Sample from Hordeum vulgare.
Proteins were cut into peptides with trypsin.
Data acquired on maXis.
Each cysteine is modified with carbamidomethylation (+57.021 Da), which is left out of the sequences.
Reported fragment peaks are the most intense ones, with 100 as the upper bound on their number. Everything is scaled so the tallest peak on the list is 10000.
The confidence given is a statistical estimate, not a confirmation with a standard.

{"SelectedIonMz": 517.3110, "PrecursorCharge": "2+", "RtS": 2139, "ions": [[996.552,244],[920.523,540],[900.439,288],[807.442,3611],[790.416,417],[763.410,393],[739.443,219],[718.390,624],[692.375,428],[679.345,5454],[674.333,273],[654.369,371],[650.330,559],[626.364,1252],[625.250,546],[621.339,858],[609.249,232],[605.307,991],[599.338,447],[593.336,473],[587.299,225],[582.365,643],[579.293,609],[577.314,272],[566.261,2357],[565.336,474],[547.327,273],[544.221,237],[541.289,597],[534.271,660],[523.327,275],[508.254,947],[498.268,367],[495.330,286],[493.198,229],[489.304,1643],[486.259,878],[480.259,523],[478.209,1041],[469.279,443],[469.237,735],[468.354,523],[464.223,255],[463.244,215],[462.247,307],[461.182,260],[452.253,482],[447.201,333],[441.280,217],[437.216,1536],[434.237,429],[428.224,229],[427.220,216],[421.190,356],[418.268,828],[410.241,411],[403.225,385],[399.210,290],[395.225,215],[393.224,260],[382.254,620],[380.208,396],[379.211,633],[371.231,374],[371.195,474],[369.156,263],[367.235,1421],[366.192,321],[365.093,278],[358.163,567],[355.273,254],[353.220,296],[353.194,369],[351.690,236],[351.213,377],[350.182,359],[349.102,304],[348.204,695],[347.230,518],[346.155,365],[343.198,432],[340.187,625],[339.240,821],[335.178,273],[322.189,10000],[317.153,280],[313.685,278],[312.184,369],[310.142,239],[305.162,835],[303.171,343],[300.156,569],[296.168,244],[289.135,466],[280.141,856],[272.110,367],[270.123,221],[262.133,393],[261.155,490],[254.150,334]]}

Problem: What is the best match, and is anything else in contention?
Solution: ILKLEDFR (confident)

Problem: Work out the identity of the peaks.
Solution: 305.162 is y(2)-NH3 | 322.189 is y(2) | 348.204 is b(6)-NH3^2+ | 353.220 is int(KLE-H2O) | 355.273 is b(3) | 358.163 is int(LED) | 371.231 is int(KLE) | 395.225 is y(6)-H2O^2+ | 437.216 is y(3) | 452.253 is y(7)-NH3^2+ | 468.354 is b(4) | 486.259 is int(KLED) | 566.261 is y(4) | 679.345 is y(5) | 790.416 is y(6)-NH3 | 807.442 is y(6) | 920.523 is y(7)

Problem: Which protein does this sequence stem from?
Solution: YbaK/aminoacyl-tRNA synthetase-associated domain-containing protein (LOC123402571, A0A8I6Y6U9), residues 317 to 324.